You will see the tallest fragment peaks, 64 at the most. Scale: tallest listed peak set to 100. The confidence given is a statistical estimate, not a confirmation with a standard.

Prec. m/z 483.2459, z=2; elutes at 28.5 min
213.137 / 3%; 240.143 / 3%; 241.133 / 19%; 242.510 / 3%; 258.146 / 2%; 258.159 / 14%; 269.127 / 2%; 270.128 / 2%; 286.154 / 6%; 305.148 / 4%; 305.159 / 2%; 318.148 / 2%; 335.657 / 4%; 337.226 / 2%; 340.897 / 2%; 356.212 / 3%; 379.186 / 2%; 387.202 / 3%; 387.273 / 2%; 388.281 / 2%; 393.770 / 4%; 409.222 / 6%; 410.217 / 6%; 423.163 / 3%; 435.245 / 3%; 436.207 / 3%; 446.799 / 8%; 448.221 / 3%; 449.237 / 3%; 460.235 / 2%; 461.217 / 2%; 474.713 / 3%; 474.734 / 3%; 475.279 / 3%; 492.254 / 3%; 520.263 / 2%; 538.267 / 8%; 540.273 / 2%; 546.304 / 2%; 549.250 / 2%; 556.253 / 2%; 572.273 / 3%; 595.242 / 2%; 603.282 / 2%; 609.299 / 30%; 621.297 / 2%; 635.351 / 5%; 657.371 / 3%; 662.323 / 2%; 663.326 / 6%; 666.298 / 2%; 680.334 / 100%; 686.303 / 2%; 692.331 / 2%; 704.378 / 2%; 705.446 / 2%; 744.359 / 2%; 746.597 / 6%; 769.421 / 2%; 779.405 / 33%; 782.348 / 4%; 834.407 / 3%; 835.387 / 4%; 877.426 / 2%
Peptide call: WVAAESFR 99%
Modifications: none; Molecular formula: C45H64N12O12; Share of listed intensity explained: 57%; Source protein: Delta 3,5-delta2,4-dienoyl-CoA isomerase (CCNA_00358, A0A0H3C541); Taxon: Caulobacter vibrioides; Stretches of unproven order: S6-R8
Marked peaks:
409.222 → y3
538.267 → y4
609.299 → y5
305.148 → y5^2
680.334 → y6
779.405 → y7
286.154 → b2
305.159 → y2-NH3
662.323 → y6-H2O
410.217 → b4-H2O
258.159 → a2
474.734 → prec-NH3^2

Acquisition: Sample from Caulobacter vibrioides NA1000. Conditions of this sample: strain: NA1000; medium: PYE. The peptides come from proteins digested with trypsin. MS used: timsTOF Pro.